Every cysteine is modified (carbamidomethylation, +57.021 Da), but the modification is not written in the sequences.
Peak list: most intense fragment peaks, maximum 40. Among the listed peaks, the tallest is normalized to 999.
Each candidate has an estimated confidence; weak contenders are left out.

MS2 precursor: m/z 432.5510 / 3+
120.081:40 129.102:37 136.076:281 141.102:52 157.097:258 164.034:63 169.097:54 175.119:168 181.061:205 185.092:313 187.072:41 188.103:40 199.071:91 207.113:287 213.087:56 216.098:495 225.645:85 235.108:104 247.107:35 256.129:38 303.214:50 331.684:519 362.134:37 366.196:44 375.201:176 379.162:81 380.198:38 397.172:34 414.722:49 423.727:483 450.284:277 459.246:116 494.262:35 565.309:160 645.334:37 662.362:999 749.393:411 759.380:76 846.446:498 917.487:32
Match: SQYAPSPDFKR
Match confidence: secure, 99%
Modifications: none | Molecular formula: C58H86N16O18 | Theoretical neutral mass: 1294.6306 Da | Order not fixed by the main ion series: S1-Q2
Assignments: y1 +R 175.119, y2 +K 303.214, y3 +F 450.284, y3(2+) 225.645, y4 +D 565.309, y5 +P 662.362, y5(2+) 331.684, y6 +S 749.393, y6(2+) 375.201, y7 +P 846.446, y7(2+) 423.727, y8 +A 917.487, y8(2+) 459.246, b2 +SQ 216.098, b3 +Y 379.162, y5-NH3 645.334, y6-H2O(2+) 366.196, y7-H2O(2+) 414.722, b2-NH3 199.071, b3-NH3 362.134, a2 188.103, int. AP-CO 141.102, int. PS-CO 157.097, int. AP 169.097, int. PS 185.092, int. YA-CO 207.113, int. PD 213.087, int. YA 235.108, int. APS 256.129, int. PSPD 397.172, imm F 120.081, imm Y 136.076

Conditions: Experimental condition: run type: standard. Note that fragmentation was by HCD. Origin: chemical peptide synthesis.